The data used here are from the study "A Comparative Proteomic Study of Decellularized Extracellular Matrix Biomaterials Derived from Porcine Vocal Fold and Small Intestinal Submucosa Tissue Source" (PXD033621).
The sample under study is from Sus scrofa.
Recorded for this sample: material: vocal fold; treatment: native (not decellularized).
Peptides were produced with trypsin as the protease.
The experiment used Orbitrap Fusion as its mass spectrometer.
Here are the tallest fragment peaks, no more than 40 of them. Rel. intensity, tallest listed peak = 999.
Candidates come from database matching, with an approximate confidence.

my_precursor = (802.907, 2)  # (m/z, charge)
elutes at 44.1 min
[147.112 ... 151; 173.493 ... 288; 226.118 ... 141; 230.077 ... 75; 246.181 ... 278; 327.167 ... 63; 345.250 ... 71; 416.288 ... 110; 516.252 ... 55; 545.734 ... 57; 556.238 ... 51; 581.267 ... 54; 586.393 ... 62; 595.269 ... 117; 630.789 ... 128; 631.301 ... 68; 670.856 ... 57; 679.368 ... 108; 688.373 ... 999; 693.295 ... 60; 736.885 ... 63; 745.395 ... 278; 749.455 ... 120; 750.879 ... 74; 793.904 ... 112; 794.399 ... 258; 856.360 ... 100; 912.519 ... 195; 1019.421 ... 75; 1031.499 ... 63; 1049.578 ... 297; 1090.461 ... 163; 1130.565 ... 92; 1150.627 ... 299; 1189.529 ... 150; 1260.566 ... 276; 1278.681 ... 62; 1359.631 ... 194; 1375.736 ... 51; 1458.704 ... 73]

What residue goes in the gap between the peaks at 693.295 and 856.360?
Between the peaks lies a gap of 163.065, matching tyrosine (Y), for which the residue mass is 163.063.

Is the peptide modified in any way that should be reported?
No.

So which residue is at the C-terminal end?
Lysine, written K.

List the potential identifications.
DNPQTHYYAVAVVK
Match probability: 99%
Not ruled out: none

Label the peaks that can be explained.
y1+ = 147.112; int(PQ) = 226.118; b2+ = 230.077; y2+ = 246.181; int(PQT) = 327.167; y3+ = 345.250; y4+ = 416.288; b9++ = 545.734; b5+ = 556.238; y6+ = 586.393; b10++ = 595.269; b11++ = 630.789; y12-H2O++ = 679.368; y12++ = 688.373; b6+ = 693.295; y13-NH3++ = 736.885; y13++ = 745.395; y7+ = 749.455; parent-H2O++ = 793.904; parent-NH3++ = 794.399; b7+ = 856.360; y8+ = 912.519; b8+ = 1019.421; y9+ = 1049.578; b9+ = 1090.461; y10+ = 1150.627; b10+ = 1189.529; b11+ = 1260.566; y11+ = 1278.681; b12+ = 1359.631; y12+ = 1375.736; b13+ = 1458.704

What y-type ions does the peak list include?
y1, y2, y3, y4, y6, y7, y8, y9, y10, y11, y12 and y13.